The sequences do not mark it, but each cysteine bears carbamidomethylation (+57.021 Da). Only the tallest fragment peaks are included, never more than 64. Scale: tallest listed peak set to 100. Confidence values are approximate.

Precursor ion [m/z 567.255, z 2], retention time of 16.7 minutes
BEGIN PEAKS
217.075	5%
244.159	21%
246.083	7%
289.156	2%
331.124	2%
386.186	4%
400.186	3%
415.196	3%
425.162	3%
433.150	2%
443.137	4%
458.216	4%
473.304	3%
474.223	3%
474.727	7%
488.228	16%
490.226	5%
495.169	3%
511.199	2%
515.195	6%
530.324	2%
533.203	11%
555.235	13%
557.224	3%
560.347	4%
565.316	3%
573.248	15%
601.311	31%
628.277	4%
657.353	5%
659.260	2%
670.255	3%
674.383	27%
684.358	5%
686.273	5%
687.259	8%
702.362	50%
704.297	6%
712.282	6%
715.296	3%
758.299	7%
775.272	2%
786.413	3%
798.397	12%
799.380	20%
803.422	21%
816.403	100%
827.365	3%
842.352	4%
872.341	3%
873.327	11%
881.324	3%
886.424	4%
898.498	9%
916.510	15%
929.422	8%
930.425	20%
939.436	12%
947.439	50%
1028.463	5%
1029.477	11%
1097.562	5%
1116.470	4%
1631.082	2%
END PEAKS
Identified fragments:
244.159 y2
488.228 y4
601.311 y5
702.362 y6
816.403 y7
947.439 y8
474.223 y8 2+
533.203 b5
684.358 y6-H2O
798.397 y7-H2O
799.380 y7-NH3
400.186 y7-NH3 2+
929.422 y8-H2O
930.425 y8-NH3
515.195 b5-H2O
628.277 b6-H2O
758.299 b7-NH3
872.341 b8-H2O
873.327 b8-NH3
458.216 internal-NTIE
Ranked matches:
* DAMNTIEDPK - very high
Calculated mass: 1132.5070 Da
Explained intensity: 60%
Backbone bonds with an ion: 6 of 9
Measured neutral mass: 1132.495 Da

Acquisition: Organism of origin: Periconia digitata. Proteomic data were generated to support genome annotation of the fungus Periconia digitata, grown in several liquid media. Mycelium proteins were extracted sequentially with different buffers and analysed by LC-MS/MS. Recorded for this sample: strain: Y3 (CNCM I-4278); material: mycelium. Peptides were generated by digestion with trypsin. The mass spectrometer was timsTOF Pro.